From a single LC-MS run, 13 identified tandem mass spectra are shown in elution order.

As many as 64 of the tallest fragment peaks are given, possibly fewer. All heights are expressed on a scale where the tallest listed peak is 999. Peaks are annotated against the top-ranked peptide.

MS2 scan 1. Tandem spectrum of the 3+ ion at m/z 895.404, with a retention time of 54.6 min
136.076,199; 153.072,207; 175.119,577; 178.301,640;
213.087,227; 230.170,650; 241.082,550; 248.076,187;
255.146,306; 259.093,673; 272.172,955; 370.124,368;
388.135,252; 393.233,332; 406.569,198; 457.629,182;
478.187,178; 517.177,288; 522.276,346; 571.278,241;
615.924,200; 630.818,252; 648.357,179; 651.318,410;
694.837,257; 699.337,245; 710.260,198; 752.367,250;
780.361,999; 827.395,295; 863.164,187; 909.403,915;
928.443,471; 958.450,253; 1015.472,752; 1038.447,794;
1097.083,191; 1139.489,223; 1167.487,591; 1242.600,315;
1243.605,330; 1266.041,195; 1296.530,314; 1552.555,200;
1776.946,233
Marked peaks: 175.119: y(1) +R, 272.172: y(2) +P, 694.837: y(12) 2+, 393.233: b(1) +(tmt)-Y, 522.276: b(2) +E, 651.318: b(3) +E, 780.361: b(4) +E, 909.403: b(5) +E, 1038.447: b(6) +E, 1167.487: b(7) +E, 1296.530: b(8) +E, 255.146: y(2)-NH3, 571.278: y(4)-NH3, 699.337: y(5)-NH3, 827.395: y(6)-NH3, 928.443: y(7)-NH3, 1015.472: y(8)-NH3, 1242.600: y(11)-NH3, 752.367: a(4), 1139.489: a(7), 241.082: int(EE-H2O), 259.093: int(EE), 370.124: int(EEE-H2O), 388.135: int(EEE), 517.177: int(EEEE), 136.076: imm Y, 230.170: whole tag, 1243.605: y(11)-NH3 iso1
Potential peptides:
1. (tmt)-YEEEEEEEEGGISTQQC(cam)RPR (0.99)
Modifications: a TMT 6/10/11-plex tag on the N-terminus and carbamidomethylation on C17; Theoretical neutral mass: 2683.1871 Da; Matched intensity: 77%; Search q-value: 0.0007; Order not fixed by the main ion series: E9-R18

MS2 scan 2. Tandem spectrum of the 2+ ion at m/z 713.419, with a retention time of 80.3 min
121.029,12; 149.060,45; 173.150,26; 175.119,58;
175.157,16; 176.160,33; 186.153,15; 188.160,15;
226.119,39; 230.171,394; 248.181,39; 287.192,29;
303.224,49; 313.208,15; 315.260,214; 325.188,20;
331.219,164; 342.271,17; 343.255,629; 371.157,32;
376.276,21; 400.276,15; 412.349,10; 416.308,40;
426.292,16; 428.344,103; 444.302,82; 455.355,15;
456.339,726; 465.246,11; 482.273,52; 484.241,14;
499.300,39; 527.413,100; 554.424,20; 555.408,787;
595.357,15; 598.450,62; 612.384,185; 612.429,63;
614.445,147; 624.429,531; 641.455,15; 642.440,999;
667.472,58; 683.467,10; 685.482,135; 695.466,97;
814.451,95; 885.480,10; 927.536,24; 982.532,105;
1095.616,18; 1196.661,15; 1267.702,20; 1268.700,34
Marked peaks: 175.119: y(1) +R, 499.300: y(4) +PQV, 885.480: y(8), 982.532: y(9) +P, 1095.616: y(10) +I, 331.219: b(1) +(tmt)-T, 444.302: b(2) +I, 814.451: b(6), 927.536: b(7) +L, 482.273: y(4)-NH3, 595.357: y(5)-NH3, 426.292: b(2)-H2O, 303.224: a(1), 416.308: a(2), 230.171: whole tag
Potential peptides:
1. (tmt)-TIPASDLPQVR (0.90)
Modifications: a TMT 6/10/11-plex tag on the N-terminus; Theoretical neutral mass: 1424.8190 Da; Matched intensity: 18%; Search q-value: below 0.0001; Order not fixed by the main ion series: A4-D6, P8-V10

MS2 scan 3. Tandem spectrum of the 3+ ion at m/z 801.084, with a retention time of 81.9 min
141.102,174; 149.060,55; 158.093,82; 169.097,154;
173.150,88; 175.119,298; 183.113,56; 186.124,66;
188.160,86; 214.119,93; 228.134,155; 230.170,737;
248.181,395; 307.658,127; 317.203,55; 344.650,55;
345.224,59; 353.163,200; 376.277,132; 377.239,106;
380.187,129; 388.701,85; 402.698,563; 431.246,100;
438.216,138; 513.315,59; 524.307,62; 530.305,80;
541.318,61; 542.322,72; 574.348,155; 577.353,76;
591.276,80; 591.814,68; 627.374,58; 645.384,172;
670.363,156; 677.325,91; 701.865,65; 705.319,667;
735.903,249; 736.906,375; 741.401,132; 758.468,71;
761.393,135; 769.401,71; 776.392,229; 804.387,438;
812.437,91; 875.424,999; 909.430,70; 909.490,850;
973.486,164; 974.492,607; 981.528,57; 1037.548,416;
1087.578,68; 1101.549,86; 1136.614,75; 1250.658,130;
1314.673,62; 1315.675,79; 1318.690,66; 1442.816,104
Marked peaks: 175.119: y(1) +R, 345.224: y(3) +AV, 530.305: y(5) +NA, 973.486: y(10), 1101.549: y(12) +GA, 317.203: b(1) +(tmt)-S, 431.246: b(2) +N, 591.276: b(3) +C(cam), 705.319: b(4) +N, 804.387: b(5) +V, 875.424: b(6) +A, 974.492: b(7) +V, 1087.578: b(8) +I, 158.093: y(1)-NH3, 670.363: y(7)-CH4SO, 741.401: y(8)-CH4SO, 812.437: y(9)-CH4SO, 909.490: y(10)-CH4SO, 1037.548: y(12)-CH4SO, 1136.614: y(13)-CH4SO, 1250.658: y(14)-CH4SO, 677.325: a(4), 776.392: a(5), 228.134: int(VGA), 230.170: whole tag
Potential peptides:
1. (tmt)-SNC(cam)NVAVINVGAPAAGM(ox)NAAVR (0.99)
Modifications: a TMT 6/10/11-plex tag on the N-terminus, carbamidomethylation on C3 and oxidation on M17; Theoretical neutral mass: 2400.2205 Da; Matched intensity: 58%; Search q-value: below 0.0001; Order not fixed by the main ion series: N9-V10, G11-A12, P13-M17, N18-A19, A20-V21

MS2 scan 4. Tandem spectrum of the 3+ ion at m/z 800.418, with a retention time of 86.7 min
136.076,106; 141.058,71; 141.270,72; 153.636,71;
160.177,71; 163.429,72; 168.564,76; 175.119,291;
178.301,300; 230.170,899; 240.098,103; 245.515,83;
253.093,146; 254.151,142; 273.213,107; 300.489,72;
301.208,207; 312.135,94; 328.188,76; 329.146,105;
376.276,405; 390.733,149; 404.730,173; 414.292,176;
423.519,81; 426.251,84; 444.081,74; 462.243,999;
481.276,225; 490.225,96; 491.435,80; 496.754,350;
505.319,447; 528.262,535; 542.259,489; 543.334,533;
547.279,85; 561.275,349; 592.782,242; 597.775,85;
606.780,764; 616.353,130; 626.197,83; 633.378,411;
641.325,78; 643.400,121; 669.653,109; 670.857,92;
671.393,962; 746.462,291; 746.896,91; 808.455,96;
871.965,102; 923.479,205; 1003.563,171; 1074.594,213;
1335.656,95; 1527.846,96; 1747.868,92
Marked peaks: 376.276: y(1) +K(tmt), 505.319: y(2) +E, 633.378: y(3) +Q, 746.462: y(4) +I, 1003.563: y(6) +QE, 1074.594: y(7) +A, 301.208: b(1) +(tmt)-A, 414.292: b(2) +L, 543.334: b(3) +E, 671.393: b(4) +Q, 808.455: b(5) +H, 404.730: b(5) 2+, 923.479: b(6) +D, 462.243: b(6) 2+, 542.259: b(7) 2+ +C(cam), 606.780: b(8) 2+ +E, 616.353: y(3)-NH3, 597.775: b(8)-H2O 2+, 273.213: a(1), 643.400: a(4), 253.093: int(HD), 329.146: int(AQE), 230.170: whole tag
Potential peptides:
1. (tmt)-ALEQHDC(cam)EIAQEIQEK(tmt) (0.99)
Modifications: a TMT 6/10/11-plex tag on the N-terminus, carbamidomethylation on C7 and a TMT 6/10/11-plex tag on K16; Theoretical neutral mass: 2398.2204 Da; Matched intensity: 62%; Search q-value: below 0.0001; Order not fixed by the main ion series: Q11-E12

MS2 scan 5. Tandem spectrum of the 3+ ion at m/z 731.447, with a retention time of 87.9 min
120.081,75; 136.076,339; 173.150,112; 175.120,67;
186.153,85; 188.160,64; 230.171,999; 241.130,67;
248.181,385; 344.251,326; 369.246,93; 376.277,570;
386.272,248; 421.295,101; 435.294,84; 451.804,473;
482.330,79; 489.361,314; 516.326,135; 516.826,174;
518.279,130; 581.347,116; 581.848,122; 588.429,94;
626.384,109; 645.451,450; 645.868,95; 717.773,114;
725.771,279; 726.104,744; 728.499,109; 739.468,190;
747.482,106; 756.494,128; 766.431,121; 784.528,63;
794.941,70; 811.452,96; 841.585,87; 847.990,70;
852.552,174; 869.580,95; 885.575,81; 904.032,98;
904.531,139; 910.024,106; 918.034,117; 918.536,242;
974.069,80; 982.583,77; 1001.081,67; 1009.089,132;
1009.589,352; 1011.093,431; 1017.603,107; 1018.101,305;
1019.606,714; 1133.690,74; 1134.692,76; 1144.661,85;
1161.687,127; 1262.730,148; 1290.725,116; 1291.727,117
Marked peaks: 376.277: y(1) +K(tmt), 489.361: y(2) +L, 588.429: y(3) +V, 645.451: y(4) +G, 451.804: y(6) 2+ +TR, 516.326: y(7) 2+ +E, 904.032: y(14) 2+, 386.272: b(1) +(tmt)-R, 756.494: b(5), 869.580: b(6) +I, 435.294: b(6) 2+, 516.826: b(7) 2+ +Y, 1161.687: b(8) +E, 581.347: b(8) 2+, 1290.725: b(9) +E, 645.868: b(9) 2+, 784.528: y(5)-NH3, 885.575: y(6)-NH3, 482.330: b(2)-NH3, 626.384: b(4)-NH3, 739.468: b(5)-NH3, 852.552: b(6)-NH3, 1144.661: b(8)-NH3, 728.499: a(5), 841.585: a(6), 1133.690: a(8), 1262.730: a(9), 725.771: parent-NH3 3+, 136.076: imm Y, 230.171: whole tag, 581.848: b(8) 2+ iso1, 904.531: y(14) 2+ iso1, 1134.692: a(8) iso1, 1291.727: b(9) iso1
Potential peptides:
1. (tmt)-RISGLIYEETRGVLK(tmt) (0.99)
Modifications: a TMT 6/10/11-plex tag on the N-terminus and a TMT 6/10/11-plex tag on K15; Theoretical neutral mass: 2191.3094 Da; Matched intensity: 54%; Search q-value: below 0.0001; Order not fixed by the main ion series: I2-L5, T10-R11

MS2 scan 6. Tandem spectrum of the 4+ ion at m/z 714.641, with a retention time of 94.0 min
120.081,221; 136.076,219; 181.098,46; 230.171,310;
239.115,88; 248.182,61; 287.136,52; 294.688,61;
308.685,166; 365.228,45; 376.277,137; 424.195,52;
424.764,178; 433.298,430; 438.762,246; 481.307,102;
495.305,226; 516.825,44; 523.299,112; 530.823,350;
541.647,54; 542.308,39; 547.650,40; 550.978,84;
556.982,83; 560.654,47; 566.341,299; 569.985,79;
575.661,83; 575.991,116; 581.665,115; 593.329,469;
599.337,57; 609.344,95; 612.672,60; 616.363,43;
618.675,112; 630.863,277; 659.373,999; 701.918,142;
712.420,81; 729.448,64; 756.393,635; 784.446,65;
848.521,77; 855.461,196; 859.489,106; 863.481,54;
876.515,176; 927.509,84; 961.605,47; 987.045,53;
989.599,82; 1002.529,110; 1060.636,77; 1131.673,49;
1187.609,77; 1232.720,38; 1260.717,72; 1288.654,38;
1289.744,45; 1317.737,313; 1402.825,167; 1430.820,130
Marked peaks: 376.277: y(1) +K(tmt), 433.298: y(2) +G, 593.329: y(3) +C(cam), 756.393: y(4) +Y, 855.461: y(5) +V, 1002.529: y(6) +F, 1187.609: y(8) +GQ, 1288.654: y(9) +T, 616.363: b(3) +(tmt)-RTE, 308.685: b(3) 2+, 729.448: b(4) +L, 365.228: b(4) 2+, 876.515: b(5) +F, 438.762: b(5) 2+, 989.599: b(6) +I, 495.305: b(6) 2+, 1060.636: b(7) +A, 530.823: b(7) 2+, 1131.673: b(8) +A, 566.341: b(8) 2+, 1260.717: b(9) +E, 630.863: b(9) 2+, 1317.737: b(10) +G, 659.373: b(10) 2+, 1430.820: b(11) +I, 784.446: b(12) 2+ +H, 523.299: b(12) 3+, 556.982: b(13) 3+ +T, 863.481: b(14) 2+ +G, 575.991: b(14) 3+, 927.509: b(15) 2+ +Q, 618.675: b(15) 3+, 599.337: b(3)-NH3, 712.420: b(4)-NH3, 859.489: b(5)-NH3, 848.521: a(5), 961.605: a(6), 1232.720: a(9), 1289.744: a(10), 1402.825: a(11), 239.115: int(HT), 287.136: int(TGQ), 424.195: int(HTGQ), 120.081: imm F, 136.076: imm Y, 230.171: whole tag
Potential peptides:
1. (tmt)-RTELFIAAEGIHTGQFVYC(cam)GK(tmt) (0.99)
Modifications: a TMT 6/10/11-plex tag on the N-terminus, carbamidomethylation on C19 and a TMT 6/10/11-plex tag on K21; Theoretical neutral mass: 2854.5206 Da; Matched intensity: 85%; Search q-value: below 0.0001; Order not fixed by the main ion series: R1-E3

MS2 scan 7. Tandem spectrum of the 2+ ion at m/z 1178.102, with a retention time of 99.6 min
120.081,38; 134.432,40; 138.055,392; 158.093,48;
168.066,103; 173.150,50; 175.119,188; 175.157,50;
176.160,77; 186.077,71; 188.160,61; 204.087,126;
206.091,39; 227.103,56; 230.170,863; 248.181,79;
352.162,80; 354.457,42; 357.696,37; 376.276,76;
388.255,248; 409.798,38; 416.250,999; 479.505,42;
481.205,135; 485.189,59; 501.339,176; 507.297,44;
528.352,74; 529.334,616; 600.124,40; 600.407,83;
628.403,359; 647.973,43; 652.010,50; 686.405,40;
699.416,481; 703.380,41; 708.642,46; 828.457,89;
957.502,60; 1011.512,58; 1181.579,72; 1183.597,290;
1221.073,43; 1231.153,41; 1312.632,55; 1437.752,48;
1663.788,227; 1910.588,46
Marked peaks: 175.119: y(1) +R, 699.416: y(7), 828.457: y(8) +E, 957.502: y(9) +E, 1183.597: y(11) +PE, 1312.632: y(12) +E, 416.250: b(1) +(tmt)-W, 529.334: b(2) +I, 628.403: b(3) +V, 158.093: y(1)-NH3, 1663.788: y(17)-CH4SO, 388.255: a(1), 501.339: a(2), 600.407: a(3), 227.103: int(EP), 485.189: int(EPEE), 230.170: whole tag
Potential peptides:
1. (tmt)-WIVPGGGM(ox)EPEEEPSVAAVR (0.90)
Modifications: a TMT 6/10/11-plex tag on the N-terminus and oxidation on M8; Theoretical neutral mass: 2354.1779 Da; Matched intensity: 68%; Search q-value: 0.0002; Order not fixed by the main ion series: P4-M8, P10-E11, P14-V19

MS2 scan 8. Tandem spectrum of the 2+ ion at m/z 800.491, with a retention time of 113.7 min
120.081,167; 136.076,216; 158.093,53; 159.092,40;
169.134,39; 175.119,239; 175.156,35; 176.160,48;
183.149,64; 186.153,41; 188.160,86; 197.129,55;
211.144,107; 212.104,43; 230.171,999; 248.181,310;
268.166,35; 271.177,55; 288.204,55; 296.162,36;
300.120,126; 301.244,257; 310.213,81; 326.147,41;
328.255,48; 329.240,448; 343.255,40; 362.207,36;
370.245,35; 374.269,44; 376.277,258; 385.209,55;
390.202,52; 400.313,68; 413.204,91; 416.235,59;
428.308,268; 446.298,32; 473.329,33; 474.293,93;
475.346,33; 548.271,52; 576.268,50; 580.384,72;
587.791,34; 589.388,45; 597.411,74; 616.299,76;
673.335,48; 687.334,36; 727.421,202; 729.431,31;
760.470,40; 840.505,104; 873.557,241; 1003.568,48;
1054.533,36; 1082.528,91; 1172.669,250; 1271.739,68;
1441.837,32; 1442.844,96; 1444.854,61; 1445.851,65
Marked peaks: 175.119: y(1) +R, 288.204: y(2) +L, 597.411: y(5) +PLV, 760.470: y(6) +Y, 873.557: y(7) +L, 1172.669: y(10) +PSD, 1271.739: y(11) +V, 329.240: b(1) +(tmt)-V, 428.308: b(2) +V, 727.421: b(5) +PSD, 840.505: b(6) +L, 1003.568: b(7) +Y, 158.093: y(1)-NH3, 271.177: y(2)-NH3, 370.245: y(3)-NH3, 580.384: y(5)-NH3, 301.244: a(1), 400.313: a(2), 169.134: int(VP-CO), 183.149: int(PL-CO), 197.129: int(VP), 211.144: int(PL), 300.120: int(PSD), 310.213: int(PLV), 413.204: int(PSDL), 576.268: int(PSDLY), 136.076: imm Y, 230.171: whole tag
Potential peptides:
1. (tmt)-VVPSDLYPLVLR (0.99)
Modifications: a TMT 6/10/11-plex tag on the N-terminus; Theoretical neutral mass: 1598.9599 Da; Matched intensity: 65%; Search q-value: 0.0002; Order not fixed by the main ion series: P3-D5, P8-V10

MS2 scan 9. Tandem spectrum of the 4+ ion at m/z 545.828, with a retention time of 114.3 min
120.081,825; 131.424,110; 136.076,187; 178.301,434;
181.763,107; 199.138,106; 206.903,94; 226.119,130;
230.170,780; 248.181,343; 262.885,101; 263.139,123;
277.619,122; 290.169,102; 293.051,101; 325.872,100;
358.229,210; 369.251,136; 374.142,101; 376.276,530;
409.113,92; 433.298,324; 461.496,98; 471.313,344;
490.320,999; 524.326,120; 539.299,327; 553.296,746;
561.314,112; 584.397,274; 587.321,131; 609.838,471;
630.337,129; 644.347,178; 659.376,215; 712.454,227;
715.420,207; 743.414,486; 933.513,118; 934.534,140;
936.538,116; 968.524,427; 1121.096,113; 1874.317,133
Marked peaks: 376.276: y(1) +K(tmt), 433.298: y(2) +G, 490.320: y(3) +G, 587.321: b(3) +(tmt)-IED, 644.347: b(4) +G, 743.414: b(5) +V, 968.524: b(7) +PQ, 553.296: b(8) 2+ +H, 609.838: b(9) 2+ +L, 659.376: b(10) 2+ +V, 715.420: a(5), 226.119: int(PQ), 120.081: imm F, 230.170: whole tag
Potential peptides:
1. (tmt)-IEDGVPQHLVLFLGGK(tmt) (0.99)
Modifications: a TMT 6/10/11-plex tag on the N-terminus and a TMT 6/10/11-plex tag on K16; Theoretical neutral mass: 2179.2771 Da; Matched intensity: 57%; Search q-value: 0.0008; Order not fixed by the main ion series: I1-D3, P6-Q7, L11-L13

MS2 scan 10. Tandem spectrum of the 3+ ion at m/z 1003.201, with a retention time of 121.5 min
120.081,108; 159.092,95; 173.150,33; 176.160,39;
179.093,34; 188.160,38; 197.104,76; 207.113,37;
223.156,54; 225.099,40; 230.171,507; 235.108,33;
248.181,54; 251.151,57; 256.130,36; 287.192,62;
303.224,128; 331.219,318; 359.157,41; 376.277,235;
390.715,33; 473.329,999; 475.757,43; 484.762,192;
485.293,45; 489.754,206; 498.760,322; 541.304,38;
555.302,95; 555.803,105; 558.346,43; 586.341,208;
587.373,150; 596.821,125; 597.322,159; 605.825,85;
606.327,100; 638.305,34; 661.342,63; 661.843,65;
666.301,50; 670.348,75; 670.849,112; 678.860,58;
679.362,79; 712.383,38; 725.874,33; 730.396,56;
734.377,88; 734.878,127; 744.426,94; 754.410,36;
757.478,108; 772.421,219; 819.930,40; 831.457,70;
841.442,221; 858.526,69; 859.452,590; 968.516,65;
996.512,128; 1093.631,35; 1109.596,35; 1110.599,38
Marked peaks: 376.277: y(1) +K(tmt), 473.329: y(2) +P, 587.373: y(3) +N, 757.478: y(5) +GL, 858.526: y(6) +T, 331.219: b(1) +(tmt)-T, 485.293: b(3) +PG, 586.341: b(4) +T, 772.421: b(5) +W, 859.452: b(6) +S, 996.512: b(7) +H, 498.760: b(7) 2+, 1109.596: b(8) +I, 555.302: b(8) 2+, 605.825: b(9) 2+ +T, 670.348: b(10) 2+ +E, 734.377: b(11) 2+ +Q, 754.410: b(5)-H2O, 841.442: b(6)-H2O, 489.754: b(7)-H2O 2+, 596.821: b(9)-H2O 2+, 661.342: b(10)-H2O 2+, 303.224: a(1), 558.346: a(4), 744.426: a(5), 831.457: a(6), 968.516: a(7), 197.104: int(SH-CO), 207.113: int(FS-CO), 223.156: int(HI-CO), 225.099: int(SH), 235.108: int(FS), 251.151: int(HI), 256.130: int(PGT), 359.157: int(TEQ), 666.301: int(PGTWSH), 120.081: imm F, 159.092: imm W, 230.171: whole tag, 555.803: b(8) 2+ iso1, 597.322: b(9)-H2O 2+ iso1, 606.327: b(9) 2+ iso1, 661.843: b(10)-H2O 2+ iso1, 670.849: b(10) 2+ iso1, 734.878: b(11) 2+ iso1, 1110.599: b(8) iso1
Potential peptides:
1. (tmt)-TPGTWSHITEQIGMFSFTGLNPK(tmt) (0.99)
Modifications: a TMT 6/10/11-plex tag on the N-terminus and a TMT 6/10/11-plex tag on K23; Theoretical neutral mass: 3006.5679 Da; Matched intensity: 88%; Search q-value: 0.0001; Order not fixed by the main ion series: P2-G3, I12-F17, G19-L20

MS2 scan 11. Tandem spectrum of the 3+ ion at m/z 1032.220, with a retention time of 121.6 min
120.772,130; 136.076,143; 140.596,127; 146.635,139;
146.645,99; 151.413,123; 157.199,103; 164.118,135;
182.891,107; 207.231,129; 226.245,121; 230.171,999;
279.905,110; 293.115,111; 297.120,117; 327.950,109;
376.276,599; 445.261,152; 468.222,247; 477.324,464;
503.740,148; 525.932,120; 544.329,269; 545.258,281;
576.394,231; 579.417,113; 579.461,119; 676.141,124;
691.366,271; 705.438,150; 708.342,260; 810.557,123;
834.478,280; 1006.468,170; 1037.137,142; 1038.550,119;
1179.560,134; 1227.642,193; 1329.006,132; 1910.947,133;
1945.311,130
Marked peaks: 376.276: y(1) +K(tmt), 477.324: y(2) +T, 576.394: y(3) +V, 705.438: y(4) +E, 834.478: y(5) +E, 445.261: b(2) +(tmt)-SQ, 544.329: b(3) +V, 691.366: b(4) +M(ox), 1006.468: b(7) +DEA, 1227.642: b(10)-CH4SO, 230.171: whole tag
Potential peptides:
1. (tmt)-SQVM(ox)DEATALQLQEGLTSIEEVTK(tmt) (0.90)
Modifications: a TMT 6/10/11-plex tag on the N-terminus, oxidation on M4 and a TMT 6/10/11-plex tag on K24; Theoretical neutral mass: 3093.6157 Da; Matched intensity: 48%; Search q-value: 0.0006; Order not fixed by the main ion series: S1-Q2, D5-A7, T8-I19

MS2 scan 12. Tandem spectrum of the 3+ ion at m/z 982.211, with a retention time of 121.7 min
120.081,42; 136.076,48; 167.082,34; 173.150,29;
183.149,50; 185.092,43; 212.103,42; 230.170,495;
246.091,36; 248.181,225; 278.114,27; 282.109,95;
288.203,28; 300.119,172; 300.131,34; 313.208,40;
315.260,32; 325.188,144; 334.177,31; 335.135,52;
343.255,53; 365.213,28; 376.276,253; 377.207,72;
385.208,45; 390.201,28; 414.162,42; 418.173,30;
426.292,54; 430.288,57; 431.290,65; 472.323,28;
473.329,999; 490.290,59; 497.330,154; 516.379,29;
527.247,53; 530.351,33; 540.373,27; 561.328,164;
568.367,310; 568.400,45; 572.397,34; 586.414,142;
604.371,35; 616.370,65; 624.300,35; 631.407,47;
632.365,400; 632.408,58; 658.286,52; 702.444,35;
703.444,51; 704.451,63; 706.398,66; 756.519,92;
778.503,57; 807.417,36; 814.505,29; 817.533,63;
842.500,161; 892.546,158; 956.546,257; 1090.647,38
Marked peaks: 376.276: y(1) +K(tmt), 473.329: y(2) +P, 586.414: y(3) +L, 756.519: y(5) +GL, 1090.647: y(8) +GNY, 377.207: b(1) +(tmt)-M(ox), 490.290: b(2) +L, 561.328: b(3) +A, 632.365: b(4) +A, 842.500: b(6) +PI, 956.546: b(7) +N, 568.400: y(3)-H2O, 426.292: b(2)-CH4SO, 497.330: b(3)-CH4SO, 568.367: b(4)-CH4SO, 778.503: b(6)-CH4SO, 892.546: b(7)-CH4SO, 604.371: a(4), 814.505: a(6), 167.082: int(PS-H2O), 185.092: int(PS), 212.103: int(NP), 246.091: int(NM), 278.114: int(NY), 282.109: int(PSD-H2O), 300.119: int(PSD), 300.131: int(QGN), 325.188: int(PIN), 334.177: int(YGL), 335.135: int(GNY), 414.162: int(NPSD), 527.247: int(PSDIN), 624.300: int(PINPSD), 658.286: int(PSDINM), 136.076: imm Y, 230.170: whole tag
Potential peptides:
1. (tmt)-M(ox)LAAPINPSDINMIQGNYGLLPK(tmt) (0.99)
Modifications: a TMT 6/10/11-plex tag on the N-terminus, oxidation on M1 and a TMT 6/10/11-plex tag on K23; Theoretical neutral mass: 2943.5968 Da; Matched intensity: 78%; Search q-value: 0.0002; Order not fixed by the main ion series: P5-I6, P8-Q15, G16-Y18, G19-L20

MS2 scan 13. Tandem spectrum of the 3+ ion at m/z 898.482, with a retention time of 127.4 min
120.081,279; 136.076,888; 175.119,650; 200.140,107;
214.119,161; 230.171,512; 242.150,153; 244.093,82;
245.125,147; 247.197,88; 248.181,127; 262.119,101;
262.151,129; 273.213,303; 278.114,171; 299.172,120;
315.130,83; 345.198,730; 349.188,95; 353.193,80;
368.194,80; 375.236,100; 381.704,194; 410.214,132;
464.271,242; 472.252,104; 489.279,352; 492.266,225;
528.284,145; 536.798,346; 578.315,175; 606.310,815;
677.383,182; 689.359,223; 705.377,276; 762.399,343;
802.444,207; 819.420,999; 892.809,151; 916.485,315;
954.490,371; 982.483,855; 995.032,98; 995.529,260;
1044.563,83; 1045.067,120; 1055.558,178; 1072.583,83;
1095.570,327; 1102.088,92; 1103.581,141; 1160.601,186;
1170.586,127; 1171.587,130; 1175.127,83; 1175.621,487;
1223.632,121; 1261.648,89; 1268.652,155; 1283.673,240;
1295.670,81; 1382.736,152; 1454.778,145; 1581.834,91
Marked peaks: 175.119: y(1) +R, 262.151: y(2) +S, 375.236: y(3) +I, 489.279: y(4) +N, 689.359: y(6) +AE, 802.444: y(7) +L, 916.485: y(8) +N, 1072.583: y(9) +R, 536.798: y(9) 2+, 995.032: y(18) 2+, 1044.563: y(19) 2+ +V, 1175.127: y(21) 2+ +FN, 345.198: b(1) +(tmt)-D, 492.266: b(2) +F, 606.310: b(3) +N, 705.377: b(4) +V, 762.399: b(5) +G, 819.420: b(6) +G, 982.483: b(7) +Y, 1095.570: b(8) +I, 1223.632: b(9) +Q, 245.125: y(2)-NH3, 472.252: y(4)-NH3, 1055.558: y(9)-NH3, 528.284: y(9)-NH3 2+, 1170.586: y(10)-NH3, 1283.673: y(11)-NH3, 1382.736: y(12)-NH3, 1581.834: y(14)-NH3, 464.271: a(2), 578.315: a(3), 677.383: a(4), 954.490: a(7), 892.809: parent-NH3 3+, 214.119: int(NV), 242.150: int(IQ), 244.093: int(EN), 262.119: int(FN), 278.114: int(GGY), 299.172: int(QAV), 315.130: int(AEN), 120.081: imm F, 136.076: imm Y, 230.171: whole tag, 1045.067: y(19) 2+ iso1, 1171.587: y(10)-NH3 iso1
Potential peptides:
1. (tmt)-DFNVGGYIQAVLDRNLAENISR (0.99)
Modifications: a TMT 6/10/11-plex tag on the N-terminus; Theoretical neutral mass: 2692.4136 Da; Matched intensity: 81%; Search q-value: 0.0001; Order not fixed by the main ion series: A10-D13, A17-E18

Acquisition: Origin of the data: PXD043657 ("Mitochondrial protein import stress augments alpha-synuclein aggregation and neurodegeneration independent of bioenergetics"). The sample is from Mus musculus. Recorded for this sample: material: spinal cord, Triton X-100 insoluble fraction; extract: 0.5% Triton X-100 insoluble fraction. Proteolytic enzyme: trypsin. Run on Orbitrap Fusion Lumos.